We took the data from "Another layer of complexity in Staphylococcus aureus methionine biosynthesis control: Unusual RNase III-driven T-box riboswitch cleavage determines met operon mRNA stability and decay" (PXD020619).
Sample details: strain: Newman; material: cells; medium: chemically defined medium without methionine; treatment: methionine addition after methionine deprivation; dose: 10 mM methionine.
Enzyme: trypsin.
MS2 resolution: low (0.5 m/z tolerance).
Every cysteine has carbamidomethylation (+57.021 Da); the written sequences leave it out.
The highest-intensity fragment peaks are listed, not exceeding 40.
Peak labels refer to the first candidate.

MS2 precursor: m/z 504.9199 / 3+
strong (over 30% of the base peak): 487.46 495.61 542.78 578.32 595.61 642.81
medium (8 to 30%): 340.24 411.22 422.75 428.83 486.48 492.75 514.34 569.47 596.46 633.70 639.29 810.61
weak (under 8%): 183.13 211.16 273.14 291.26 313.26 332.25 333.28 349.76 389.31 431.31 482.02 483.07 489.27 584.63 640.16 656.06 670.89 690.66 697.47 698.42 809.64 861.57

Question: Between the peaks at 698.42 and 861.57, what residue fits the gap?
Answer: gap=163.15; residue=tyrosine (Y); residue mass=163.06

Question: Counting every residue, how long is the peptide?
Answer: A total of 12 residues.

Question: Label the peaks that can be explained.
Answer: 569.47 is y4, 698.42 is y5 +E, 349.76 is y5^2, 861.57 is y6 +Y, 431.31 is y6^2, 514.34 is y7^2 +R(+10.01), 542.78 is y8^2 +G, 578.32 is y9^2 +A, 642.81 is y10^2 +E, 486.48 is b5, 211.16 is b2-18, 340.24 is b3-18, 411.22 is b4-18

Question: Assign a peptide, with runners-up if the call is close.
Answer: EVEAGR(+10.01)YEEWVK(+8.01) (prob. 0.99)

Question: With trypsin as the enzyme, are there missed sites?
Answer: No missed cleavages.